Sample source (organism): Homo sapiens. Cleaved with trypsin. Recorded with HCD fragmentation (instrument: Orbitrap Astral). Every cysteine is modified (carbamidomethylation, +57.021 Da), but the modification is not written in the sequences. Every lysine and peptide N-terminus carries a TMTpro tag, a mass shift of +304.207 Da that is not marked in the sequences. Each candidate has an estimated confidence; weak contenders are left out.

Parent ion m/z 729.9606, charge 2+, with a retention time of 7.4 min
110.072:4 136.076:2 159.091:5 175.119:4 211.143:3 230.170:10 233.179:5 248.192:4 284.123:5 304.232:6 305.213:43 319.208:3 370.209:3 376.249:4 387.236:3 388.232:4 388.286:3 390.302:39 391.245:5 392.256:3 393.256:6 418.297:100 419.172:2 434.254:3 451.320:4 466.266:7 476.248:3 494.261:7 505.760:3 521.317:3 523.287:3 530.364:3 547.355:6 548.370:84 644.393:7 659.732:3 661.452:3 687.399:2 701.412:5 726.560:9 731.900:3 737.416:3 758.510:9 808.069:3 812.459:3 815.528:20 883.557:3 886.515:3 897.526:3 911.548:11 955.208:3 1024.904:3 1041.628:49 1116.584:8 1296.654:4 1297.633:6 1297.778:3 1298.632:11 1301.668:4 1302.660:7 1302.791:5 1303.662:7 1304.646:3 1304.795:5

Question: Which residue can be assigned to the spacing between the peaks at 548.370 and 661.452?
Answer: The two peaks differ by 113.082; this matches leucine or isoleucine (L/I), residue mass 113.084.

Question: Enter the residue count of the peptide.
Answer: The peptide has 8 residues.

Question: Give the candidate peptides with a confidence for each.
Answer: LPEGPLPK, 0.99

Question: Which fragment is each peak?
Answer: 211.143 [internal-PL], 284.123 [internal-PEG], 305.213 [intact tag], 390.302 [a1], 418.297 [b1], 451.320 [y1], 494.261 [internal-PEGPL], 521.317 [y7²⁺], 530.364 [y2-H2O], 548.370 [y2], 644.393 [b3], 661.452 [y3], 701.412 [b4], 758.510 [y4], 815.528 [y5], 883.557 [a6], 911.548 [b6], 1041.628 [y7]

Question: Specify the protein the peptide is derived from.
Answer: Protein AHNAK2 (AHNAK2, Q8IVF2), residues 4201 to 4208.